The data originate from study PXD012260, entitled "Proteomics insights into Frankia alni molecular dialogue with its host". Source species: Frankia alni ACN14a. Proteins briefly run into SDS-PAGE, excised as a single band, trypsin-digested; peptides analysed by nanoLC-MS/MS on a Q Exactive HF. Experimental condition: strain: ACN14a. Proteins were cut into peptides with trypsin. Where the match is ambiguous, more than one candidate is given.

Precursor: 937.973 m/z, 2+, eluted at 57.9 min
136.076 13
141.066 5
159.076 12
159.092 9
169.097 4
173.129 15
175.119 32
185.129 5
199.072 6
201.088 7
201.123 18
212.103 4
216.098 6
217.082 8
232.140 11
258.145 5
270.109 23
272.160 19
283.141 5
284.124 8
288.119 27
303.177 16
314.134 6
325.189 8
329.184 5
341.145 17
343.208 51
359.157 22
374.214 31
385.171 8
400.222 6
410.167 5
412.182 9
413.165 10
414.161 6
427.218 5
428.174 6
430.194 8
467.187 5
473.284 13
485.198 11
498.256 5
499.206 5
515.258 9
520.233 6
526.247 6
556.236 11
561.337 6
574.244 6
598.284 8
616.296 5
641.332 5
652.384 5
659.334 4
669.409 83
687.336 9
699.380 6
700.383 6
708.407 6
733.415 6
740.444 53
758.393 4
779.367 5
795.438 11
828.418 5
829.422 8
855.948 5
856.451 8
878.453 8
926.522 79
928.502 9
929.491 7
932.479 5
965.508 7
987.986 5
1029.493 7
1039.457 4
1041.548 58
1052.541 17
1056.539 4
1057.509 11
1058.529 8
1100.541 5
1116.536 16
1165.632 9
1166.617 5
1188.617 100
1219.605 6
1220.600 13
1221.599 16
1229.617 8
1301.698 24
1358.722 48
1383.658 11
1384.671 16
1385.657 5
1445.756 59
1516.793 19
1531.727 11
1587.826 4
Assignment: ASEAASGLFDWAPVVAAGR (confidence 0.99)
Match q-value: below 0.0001 | From protein: Predicted hydrolase or acyltransferase (Alpha/beta hydrolase superfamily) (FRAAL3118, Q0RL43) | Measured neutral mass: 1873.931 Da | Order taken from the database: A1-S2, P13-V14
Annotated peaks: 141.066: b2-H2O; 159.076: b2; 159.092: Imm-W; 169.097: int(AP); 175.119: y1; 199.072: int(SE-H2O); 201.088: int(EA); 216.098: int(ASG); 217.082: int(SE); 232.140: y2; 258.145: int(SGL); 270.109: b3-H2O; 288.119: b3; 303.177: y3; 329.184: int(ASGL); 341.145: b4-H2O; 359.157: b4; 374.214: y4; 412.182: b5-H2O; 430.194: b5; 473.284: y5; 556.236: b7-H2O; 574.244: b7; 652.384: y7-NH3; 659.334: a8; 669.409: y7; 687.336: b8; 740.444: y8; 926.522: y9; 1041.548: y10; 1188.617: y11; 1301.698: y12; 1358.722: y13; 1445.756: y14; 1516.793: y15; 1587.826: y16